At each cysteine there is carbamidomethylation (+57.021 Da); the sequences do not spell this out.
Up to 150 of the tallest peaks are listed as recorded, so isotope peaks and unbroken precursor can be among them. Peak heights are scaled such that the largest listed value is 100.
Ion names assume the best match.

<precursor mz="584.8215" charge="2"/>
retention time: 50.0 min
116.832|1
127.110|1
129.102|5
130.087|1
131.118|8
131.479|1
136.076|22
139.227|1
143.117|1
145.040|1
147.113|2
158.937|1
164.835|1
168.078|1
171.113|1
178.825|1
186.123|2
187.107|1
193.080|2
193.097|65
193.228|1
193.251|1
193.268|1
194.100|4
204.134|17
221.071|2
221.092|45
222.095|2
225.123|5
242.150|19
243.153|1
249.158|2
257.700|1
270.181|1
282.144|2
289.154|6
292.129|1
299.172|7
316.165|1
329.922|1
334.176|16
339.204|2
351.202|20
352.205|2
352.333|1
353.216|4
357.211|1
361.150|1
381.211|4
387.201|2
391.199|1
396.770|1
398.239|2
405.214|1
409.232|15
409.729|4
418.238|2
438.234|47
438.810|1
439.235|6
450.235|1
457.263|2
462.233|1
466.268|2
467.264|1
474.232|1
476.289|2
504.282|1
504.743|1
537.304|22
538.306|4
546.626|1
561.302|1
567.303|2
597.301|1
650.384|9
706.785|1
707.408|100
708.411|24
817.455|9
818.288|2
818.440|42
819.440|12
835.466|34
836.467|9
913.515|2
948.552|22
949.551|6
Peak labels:
  147.11 y1
  204.13 y2
  351.20 y3
  438.23 y4
  537.30 y5
  650.38 y6
  707.41 y7
  835.47 y8
  418.24 y8²⁺
  948.55 y9
  221.09 b2
  334.18 b3
  462.23 b4
  818.44 b8
  129.10 y1-H2O
  130.09 y1-NH3
  186.12 y2-H2O
  187.11 y2-NH3
  817.46 y8-H2O
  409.23 y8-H2O²⁺
  466.27 y9-NH3²⁺
  316.17 b3-H2O
  193.10 a2
  143.12 internal GL-CO
  171.11 internal GL
  242.15 internal LQ
  270.18 internal GLV
  292.13 internal SFG
  299.17 internal LQG
  357.21 internal GLVS
  391.20 internal VSFG
  398.24 internal QGLV
  405.21 internal YLQ
  136.08 imm Y
  222.10 b2 iso1
  243.15 internal LQ iso1
  352.21 y3 iso1
  439.24 y4 iso1
  538.31 y5 iso1
  708.41 y7 iso1
  819.44 b8 iso1
  836.47 y8 iso1
  949.55 y9 iso1
Putative peptide: GYLQGLVSFGK (99%)
Mods: none | Calculated monoisotopic mass: 1167.6288 Da | Intensity explained: 88% | Backbone bonds with an ion: 9 of 10 | Protein: Kallikrein-4 (KLK4, Q9Y5K2) | Species: Homo sapiens | Neutral mass: 1167.628 Da | Residues the ladder does not order: G1-Y2

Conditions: Sample organism: Homo sapiens. The spectra were recorded with HCD fragmentation.